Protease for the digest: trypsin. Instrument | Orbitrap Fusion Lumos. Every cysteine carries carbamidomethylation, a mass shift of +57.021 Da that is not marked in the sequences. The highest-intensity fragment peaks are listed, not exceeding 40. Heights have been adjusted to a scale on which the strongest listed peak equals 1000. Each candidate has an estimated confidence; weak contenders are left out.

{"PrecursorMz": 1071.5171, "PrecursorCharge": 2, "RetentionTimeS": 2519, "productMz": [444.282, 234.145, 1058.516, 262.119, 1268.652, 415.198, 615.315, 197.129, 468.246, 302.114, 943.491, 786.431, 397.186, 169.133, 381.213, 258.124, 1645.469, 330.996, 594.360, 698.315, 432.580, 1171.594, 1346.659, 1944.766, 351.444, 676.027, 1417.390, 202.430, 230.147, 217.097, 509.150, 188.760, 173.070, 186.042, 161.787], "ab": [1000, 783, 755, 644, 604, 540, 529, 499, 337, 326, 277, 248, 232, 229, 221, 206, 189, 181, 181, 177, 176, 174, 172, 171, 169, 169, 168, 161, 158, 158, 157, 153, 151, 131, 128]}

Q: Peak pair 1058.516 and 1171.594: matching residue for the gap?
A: With a residue mass of 113.084, leucine or isoleucine (L/I) matches the gap of 113.078.

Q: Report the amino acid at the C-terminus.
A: Lysine, K.

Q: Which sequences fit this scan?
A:
1. FNVNGNNNPIDNTIFSFSK (99%)

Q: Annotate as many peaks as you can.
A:
ion	m/z
y_2 +SK	234.145
y_3 +F	381.213
y_4 +S	468.246
y_5 +F	615.315
y_8 +NTI	943.491
y_9 +D	1058.516
y_10 +I	1171.594
y_11 +P	1268.652
b_2 +FN	262.119

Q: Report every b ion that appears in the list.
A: b2.

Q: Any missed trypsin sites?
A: Missed sites: 0.

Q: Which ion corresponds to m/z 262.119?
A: Peak at m/z 262.119, assigned b_2: the first 2 residues (FN), charge 1+.

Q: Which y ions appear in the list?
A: y2, y3, y4, y5, y8, y9, y10 and y11.